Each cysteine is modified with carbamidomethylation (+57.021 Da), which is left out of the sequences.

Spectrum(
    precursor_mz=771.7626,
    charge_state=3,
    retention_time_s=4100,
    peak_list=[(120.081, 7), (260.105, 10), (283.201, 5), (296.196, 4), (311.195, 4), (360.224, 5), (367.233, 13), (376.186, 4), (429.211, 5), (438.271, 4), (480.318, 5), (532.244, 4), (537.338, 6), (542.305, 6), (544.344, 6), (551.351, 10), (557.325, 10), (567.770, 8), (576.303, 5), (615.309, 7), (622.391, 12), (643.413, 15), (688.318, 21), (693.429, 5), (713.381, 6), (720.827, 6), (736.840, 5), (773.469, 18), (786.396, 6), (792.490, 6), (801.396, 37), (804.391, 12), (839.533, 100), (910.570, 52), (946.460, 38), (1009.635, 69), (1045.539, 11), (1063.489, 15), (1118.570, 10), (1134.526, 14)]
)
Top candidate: VCPMSLLFDAAVVAPVVAIAAAK [99%]
Backbone bonds with an ion: 11 of 22
Measured neutral mass: 2312.266 Da
Stretches of unproven order: V1-C2, P3-L6, F8-D9, A11-V12, P15-V16, A18-I19, A20-K23
Marked peaks: 360.224: y_4, 544.344: y_6, 643.413: y_7, 839.533: y_9, 910.570: y_10, 1009.635: y_11, 260.105: b_2, 688.318: b_6, 801.396: b_7, 1063.489: b_9, 1134.526: b_10, 296.196: int. PVV, 367.233: int. VVAP, 376.186: int. LFD, 480.318: int. PVVAI, 551.351: int. PVVAIA, 120.081: immonium F

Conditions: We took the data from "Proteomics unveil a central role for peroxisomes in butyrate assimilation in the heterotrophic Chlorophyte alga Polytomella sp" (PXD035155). Species: Polytomella sp. SAG 198.80. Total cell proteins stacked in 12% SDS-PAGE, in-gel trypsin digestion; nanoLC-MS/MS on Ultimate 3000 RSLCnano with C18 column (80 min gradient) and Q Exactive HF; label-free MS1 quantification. Sample details: strain: SAG 198.80; material: cells; medium: HBP medium with butyrate (1 gC/L); time: exponential growth phase. The sample was digested using trypsin. Instrument | Q Exactive HF.